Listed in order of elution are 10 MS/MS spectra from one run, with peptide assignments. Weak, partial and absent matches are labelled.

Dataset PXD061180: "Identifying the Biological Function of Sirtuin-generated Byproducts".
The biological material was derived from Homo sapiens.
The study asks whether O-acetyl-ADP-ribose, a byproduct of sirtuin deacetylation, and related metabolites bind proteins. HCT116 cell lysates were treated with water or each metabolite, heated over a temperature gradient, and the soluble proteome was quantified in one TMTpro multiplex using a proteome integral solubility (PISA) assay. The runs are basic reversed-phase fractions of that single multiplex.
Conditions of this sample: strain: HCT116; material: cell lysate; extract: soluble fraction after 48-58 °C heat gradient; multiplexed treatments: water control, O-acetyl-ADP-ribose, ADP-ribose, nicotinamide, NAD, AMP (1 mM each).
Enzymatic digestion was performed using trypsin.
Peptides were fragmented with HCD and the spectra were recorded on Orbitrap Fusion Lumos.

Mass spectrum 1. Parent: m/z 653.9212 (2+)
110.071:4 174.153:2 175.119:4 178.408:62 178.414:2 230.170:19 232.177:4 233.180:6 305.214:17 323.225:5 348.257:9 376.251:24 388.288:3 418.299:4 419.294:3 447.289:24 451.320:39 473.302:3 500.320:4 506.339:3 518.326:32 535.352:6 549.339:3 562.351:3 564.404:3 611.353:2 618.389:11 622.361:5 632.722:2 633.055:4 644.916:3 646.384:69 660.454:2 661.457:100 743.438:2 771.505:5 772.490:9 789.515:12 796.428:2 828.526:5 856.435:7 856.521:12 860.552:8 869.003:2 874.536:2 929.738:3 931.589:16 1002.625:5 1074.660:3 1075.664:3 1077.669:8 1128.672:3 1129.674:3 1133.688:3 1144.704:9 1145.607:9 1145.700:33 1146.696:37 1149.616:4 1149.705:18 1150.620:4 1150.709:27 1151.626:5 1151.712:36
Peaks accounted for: none made
Best candidate: no peptide assigned

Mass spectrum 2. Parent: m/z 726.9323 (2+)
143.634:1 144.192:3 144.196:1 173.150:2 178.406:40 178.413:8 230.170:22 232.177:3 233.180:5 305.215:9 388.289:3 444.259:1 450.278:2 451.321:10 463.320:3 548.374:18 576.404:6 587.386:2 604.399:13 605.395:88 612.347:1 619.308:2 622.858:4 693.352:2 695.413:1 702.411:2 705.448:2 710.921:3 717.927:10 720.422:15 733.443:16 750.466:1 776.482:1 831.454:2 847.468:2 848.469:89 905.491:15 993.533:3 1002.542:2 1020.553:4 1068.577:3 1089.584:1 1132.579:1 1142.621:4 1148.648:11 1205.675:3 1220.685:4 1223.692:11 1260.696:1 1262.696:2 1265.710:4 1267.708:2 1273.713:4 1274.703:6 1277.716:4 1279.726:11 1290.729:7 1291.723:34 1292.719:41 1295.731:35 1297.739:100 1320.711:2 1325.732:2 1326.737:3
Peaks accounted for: none made
Best candidate: unknown

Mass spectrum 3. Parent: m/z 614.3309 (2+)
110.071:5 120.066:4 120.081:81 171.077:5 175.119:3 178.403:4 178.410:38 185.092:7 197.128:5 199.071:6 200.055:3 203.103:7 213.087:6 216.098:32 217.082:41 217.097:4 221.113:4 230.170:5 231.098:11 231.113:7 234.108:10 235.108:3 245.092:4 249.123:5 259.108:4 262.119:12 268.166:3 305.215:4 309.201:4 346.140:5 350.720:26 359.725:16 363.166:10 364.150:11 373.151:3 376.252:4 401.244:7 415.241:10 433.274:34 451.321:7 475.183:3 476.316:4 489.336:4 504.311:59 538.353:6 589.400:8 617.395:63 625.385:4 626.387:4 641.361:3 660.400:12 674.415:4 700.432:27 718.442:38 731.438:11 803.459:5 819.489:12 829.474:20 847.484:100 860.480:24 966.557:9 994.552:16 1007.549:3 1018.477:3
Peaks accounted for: none made
Best candidate: no reliable match

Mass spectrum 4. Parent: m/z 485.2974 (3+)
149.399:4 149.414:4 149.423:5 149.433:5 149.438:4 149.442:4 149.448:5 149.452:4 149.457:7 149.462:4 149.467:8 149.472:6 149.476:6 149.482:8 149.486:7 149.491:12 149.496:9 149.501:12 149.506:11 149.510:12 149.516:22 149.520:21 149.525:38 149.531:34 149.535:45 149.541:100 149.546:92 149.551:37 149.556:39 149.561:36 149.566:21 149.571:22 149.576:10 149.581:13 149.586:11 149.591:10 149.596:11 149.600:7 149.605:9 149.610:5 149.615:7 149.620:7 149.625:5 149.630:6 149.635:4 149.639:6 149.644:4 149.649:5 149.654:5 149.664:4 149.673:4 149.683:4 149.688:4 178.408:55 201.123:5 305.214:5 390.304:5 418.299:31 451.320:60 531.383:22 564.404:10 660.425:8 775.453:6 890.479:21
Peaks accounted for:
- 451.320: y1
- 418.299: b1
- 531.383: b2
- 890.479: b5
- 564.404: y2
- 660.425: b3
- 775.453: b4
- 390.304: a1
- 305.214: whole tag
Best candidate: (+304.21)-ILEDDLK(+304.21) [very likely, 85%]

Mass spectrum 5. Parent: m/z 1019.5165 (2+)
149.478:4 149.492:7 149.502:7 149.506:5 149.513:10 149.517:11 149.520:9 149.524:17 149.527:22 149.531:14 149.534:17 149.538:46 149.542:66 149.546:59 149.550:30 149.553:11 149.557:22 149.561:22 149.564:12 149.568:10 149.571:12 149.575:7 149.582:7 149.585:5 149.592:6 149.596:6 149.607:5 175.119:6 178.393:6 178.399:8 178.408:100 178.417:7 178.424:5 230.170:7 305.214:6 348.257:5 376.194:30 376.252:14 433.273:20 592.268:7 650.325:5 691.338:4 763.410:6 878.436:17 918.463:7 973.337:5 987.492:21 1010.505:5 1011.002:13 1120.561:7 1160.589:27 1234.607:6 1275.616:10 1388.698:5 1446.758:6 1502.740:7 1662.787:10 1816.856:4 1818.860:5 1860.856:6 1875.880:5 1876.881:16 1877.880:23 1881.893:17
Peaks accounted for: none made
Best candidate: not identified

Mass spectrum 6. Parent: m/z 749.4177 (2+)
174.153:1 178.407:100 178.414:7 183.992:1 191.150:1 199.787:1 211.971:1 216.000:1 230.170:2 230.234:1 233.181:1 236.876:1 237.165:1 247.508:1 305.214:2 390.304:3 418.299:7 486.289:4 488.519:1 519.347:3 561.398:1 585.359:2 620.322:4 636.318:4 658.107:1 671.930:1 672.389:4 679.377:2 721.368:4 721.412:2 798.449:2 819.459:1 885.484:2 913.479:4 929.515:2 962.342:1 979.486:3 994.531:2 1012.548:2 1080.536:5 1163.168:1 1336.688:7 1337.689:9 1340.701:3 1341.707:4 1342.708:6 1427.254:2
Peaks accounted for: none made
Best candidate: not identified

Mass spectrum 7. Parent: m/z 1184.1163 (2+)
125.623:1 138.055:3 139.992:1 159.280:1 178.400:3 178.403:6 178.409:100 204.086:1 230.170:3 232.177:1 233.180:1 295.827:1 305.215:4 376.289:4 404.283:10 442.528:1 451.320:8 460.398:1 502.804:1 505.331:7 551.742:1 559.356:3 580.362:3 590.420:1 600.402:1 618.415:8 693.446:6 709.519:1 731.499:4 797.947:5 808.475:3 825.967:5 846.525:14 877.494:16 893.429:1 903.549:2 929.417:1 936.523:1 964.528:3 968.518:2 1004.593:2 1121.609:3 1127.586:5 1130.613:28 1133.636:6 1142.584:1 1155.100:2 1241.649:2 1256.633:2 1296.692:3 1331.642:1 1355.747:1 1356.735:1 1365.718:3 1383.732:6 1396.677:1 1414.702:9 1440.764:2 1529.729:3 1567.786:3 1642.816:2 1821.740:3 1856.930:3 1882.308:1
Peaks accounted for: none made
Best candidate: no confident match

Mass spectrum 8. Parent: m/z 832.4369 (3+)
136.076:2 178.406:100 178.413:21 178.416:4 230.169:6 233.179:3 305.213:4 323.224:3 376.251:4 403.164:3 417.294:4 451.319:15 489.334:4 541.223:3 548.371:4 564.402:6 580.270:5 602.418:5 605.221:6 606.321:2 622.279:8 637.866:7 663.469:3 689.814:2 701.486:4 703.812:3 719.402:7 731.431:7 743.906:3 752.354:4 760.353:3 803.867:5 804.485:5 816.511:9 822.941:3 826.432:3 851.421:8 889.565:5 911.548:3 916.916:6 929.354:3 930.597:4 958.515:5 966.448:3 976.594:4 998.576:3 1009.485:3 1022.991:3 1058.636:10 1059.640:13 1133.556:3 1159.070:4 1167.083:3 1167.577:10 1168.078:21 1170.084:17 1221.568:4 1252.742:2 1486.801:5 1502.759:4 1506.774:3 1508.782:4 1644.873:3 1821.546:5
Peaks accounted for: none made
Best candidate: none found

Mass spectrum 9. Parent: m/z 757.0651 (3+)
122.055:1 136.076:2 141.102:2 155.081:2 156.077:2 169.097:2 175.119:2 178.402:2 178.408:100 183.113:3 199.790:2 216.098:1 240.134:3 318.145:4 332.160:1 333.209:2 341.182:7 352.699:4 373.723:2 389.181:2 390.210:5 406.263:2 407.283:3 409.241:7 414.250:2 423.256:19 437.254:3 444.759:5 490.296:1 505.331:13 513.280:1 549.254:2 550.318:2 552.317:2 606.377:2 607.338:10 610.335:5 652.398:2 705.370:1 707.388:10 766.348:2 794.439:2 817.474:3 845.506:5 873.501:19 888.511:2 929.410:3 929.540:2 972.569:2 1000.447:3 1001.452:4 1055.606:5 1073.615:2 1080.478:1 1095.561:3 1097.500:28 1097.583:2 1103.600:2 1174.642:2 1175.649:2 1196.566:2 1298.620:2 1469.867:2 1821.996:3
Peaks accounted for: none made
Best candidate: unassigned

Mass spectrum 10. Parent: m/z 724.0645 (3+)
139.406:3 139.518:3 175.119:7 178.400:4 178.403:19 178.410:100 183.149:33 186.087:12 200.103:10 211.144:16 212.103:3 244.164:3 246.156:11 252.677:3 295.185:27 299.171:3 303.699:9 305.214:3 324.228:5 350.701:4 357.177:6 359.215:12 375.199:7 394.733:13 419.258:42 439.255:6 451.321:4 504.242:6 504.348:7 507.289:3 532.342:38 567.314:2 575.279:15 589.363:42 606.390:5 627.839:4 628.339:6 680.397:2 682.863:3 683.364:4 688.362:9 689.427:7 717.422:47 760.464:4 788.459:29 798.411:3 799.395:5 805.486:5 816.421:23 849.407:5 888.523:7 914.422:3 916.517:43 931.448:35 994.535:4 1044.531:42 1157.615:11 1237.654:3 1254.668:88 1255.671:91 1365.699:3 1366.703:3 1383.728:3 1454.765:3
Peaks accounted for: none made
Best candidate: no peptide assigned